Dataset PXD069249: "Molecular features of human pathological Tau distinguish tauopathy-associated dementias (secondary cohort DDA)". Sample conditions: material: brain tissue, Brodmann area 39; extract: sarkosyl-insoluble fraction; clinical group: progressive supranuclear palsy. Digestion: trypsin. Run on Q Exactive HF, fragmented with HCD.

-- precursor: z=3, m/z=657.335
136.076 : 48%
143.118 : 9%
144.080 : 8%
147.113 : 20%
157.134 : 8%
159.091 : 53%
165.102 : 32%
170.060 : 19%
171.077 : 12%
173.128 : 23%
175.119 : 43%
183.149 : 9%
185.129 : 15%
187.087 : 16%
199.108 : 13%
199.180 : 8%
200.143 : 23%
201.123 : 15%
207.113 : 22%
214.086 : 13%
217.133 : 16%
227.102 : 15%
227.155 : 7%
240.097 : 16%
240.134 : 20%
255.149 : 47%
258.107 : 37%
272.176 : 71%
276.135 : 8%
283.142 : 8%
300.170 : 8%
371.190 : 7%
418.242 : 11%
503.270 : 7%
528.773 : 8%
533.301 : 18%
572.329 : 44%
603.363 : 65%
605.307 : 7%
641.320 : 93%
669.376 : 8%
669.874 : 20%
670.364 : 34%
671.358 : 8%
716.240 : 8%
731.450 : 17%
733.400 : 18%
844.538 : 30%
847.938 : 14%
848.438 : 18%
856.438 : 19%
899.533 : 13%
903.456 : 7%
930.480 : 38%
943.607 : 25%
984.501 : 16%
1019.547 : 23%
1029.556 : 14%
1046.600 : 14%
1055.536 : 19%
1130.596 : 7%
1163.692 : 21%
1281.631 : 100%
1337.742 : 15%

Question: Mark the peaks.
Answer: 175.119 -> y1, 603.363 -> y5, 731.450 -> y6, 844.538 -> y7, 943.607 -> y8, 1163.692 -> y10, 1337.742 -> y11, 669.376 -> y11 2+, 733.400 -> y13 2+, 847.938 -> y15 2+, 276.135 -> b2, 418.242 -> y3-NH3, 903.456 -> y16-NH3 2+, 136.076 -> imm. Y, 848.438 -> y15 2+ 13C

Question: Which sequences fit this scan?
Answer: FQDNGAC(+71.04)GYVLKPAFLR
Confidence: 99%

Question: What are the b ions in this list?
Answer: b2.